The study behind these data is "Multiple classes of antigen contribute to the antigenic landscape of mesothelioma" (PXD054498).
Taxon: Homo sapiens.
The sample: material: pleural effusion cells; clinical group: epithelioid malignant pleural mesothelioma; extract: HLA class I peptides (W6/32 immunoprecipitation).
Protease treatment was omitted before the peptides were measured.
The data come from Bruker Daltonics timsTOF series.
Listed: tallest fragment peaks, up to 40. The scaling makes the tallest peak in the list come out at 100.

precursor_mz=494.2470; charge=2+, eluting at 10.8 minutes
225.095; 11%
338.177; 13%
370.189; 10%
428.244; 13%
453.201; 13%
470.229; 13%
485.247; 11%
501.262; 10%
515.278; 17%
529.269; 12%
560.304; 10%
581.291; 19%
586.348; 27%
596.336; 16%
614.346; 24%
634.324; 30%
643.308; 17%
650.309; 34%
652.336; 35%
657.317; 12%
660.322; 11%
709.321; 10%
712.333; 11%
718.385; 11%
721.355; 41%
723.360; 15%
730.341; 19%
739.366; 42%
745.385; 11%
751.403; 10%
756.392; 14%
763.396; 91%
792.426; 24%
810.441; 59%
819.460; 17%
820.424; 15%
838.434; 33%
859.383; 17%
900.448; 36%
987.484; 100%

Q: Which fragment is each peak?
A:
ion	m/z
y6	650.31
y7	763.40
y8	900.45
b2	225.10
b3	338.18
b4	453.20
b5	581.29
b6	652.34
b7	739.37
b7 2+	370.19
b8	838.43
y7-H2O	745.39
b6-H2O	634.32
b7-H2O	721.36
b8-H2O	820.42
a8	810.44
precursor-H2O 2+	485.25
precursor	987.48
int(LDKA)	428.24

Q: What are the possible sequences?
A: SHLDKASVM
Confidence: 99%

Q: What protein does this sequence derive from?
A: Hypoxia-inducible factor 1-alpha (HIF1A, Q16665), residues 52 to 60.

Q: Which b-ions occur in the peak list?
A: b2, b3, b4, b5, b6, b7 and b8.